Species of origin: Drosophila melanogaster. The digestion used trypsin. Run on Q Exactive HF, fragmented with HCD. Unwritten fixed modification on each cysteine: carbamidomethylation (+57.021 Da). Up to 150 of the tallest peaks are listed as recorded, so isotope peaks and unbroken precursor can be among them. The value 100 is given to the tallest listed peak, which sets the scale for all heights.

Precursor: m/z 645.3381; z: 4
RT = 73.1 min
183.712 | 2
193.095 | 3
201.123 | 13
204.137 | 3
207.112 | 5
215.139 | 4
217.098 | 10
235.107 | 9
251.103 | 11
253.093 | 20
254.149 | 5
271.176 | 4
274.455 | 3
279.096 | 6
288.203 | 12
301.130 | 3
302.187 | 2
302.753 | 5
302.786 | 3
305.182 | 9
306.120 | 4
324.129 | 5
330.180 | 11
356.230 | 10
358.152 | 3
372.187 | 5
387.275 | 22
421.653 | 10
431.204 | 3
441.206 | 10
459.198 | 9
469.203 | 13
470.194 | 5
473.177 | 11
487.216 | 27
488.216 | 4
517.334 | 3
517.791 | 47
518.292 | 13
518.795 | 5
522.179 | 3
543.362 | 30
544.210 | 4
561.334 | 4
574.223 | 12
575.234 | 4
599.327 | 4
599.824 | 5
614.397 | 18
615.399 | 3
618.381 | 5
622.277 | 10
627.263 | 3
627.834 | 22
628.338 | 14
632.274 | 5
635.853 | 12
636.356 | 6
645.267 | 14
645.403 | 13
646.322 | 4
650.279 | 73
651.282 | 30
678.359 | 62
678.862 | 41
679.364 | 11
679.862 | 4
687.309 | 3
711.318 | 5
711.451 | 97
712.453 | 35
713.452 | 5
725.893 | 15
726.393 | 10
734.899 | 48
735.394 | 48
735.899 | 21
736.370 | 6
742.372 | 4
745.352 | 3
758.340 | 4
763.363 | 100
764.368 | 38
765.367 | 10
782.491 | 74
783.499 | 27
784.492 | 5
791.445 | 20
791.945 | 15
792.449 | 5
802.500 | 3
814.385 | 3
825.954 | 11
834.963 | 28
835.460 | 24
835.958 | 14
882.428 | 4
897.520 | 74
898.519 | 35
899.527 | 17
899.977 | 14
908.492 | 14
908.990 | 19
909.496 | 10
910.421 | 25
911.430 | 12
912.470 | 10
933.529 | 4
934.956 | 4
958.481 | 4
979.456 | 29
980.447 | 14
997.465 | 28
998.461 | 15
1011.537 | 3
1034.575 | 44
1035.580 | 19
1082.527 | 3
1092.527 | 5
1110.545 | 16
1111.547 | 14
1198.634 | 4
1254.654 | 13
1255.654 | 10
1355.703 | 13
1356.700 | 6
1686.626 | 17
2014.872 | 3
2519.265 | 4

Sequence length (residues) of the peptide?
Peptide length = 24 residues.

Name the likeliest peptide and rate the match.
* KGGEDYIFSLLTGYHDAPAGVVLR [99%]

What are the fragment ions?
288.203: y2, 387.275: y3, 543.362: y5, 614.397: y6, 711.451: y7, 356.230: y7 2+, 782.491: y8, 897.520: y9, 1034.575: y10, 517.791: y10 2+, 599.327: y11 2+, 1254.654: y12, 627.834: y12 2+, 1355.703: y13, 678.359: y13 2+, 734.899: y14 2+, 791.445: y15 2+, 834.963: y16 2+, 908.492: y17 2+, 372.187: b4, 487.216: b5, 650.279: b6, 763.363: b7, 910.421: b8, 997.465: b9, 1110.545: b10, 271.176: y2-NH3, 725.893: y14-H2O 2+, 825.954: y16-H2O 2+, 899.977: y17-NH3 2+, 469.203: b5-H2O, 470.194: b5-NH3, 235.107: b5-H2O 2+, 632.274: b6-H2O, 745.352: b7-H2O, 979.456: b9-H2O, 980.447: b9-NH3, 1092.527: b10-H2O, 201.123: int(SL), 215.139: int(LT), 251.103: int(DY-CO), 253.093: int(HD), 279.096: int(DY), 301.130: int(YH), 324.129: int(HDA), 358.152: int(GYH), 459.198: int(TGYH), 473.177: int(GYHD), 488.216: b5 M+1, 518.292: y10 2+ M+1, 518.795: y10 2+ M+2, 599.824: y11 2+ M+1, 615.399: y6 M+1, 628.338: y12 2+ M+1, 651.282: b6 M+1, 678.862: y13 2+ M+1, 679.364: y13 2+ M+2, 679.862: y13 2+ M+3, 712.453: y7 M+1, 713.452: y7 M+2, 726.393: y14-H2O 2+ M+1, 764.368: b7 M+1, 765.367: b7 M+2, 783.499: y8 M+1, 791.945: y15 2+ M+1, 792.449: y15 2+ M+2, 835.460: y16 2+ M+1, 835.958: y16 2+ M+2, 898.519: y9 M+1, 899.527: y9 M+2, 908.990: y17 2+ M+1, 909.496: y17 2+ M+2, 911.430: b8 M+1, 998.461: b9 M+1, 1035.580: y10 M+1, 1111.547: b10 M+1, 1255.654: y12 M+1, 1356.700: y13 M+1

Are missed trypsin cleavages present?
Total missed: 1 (after K1).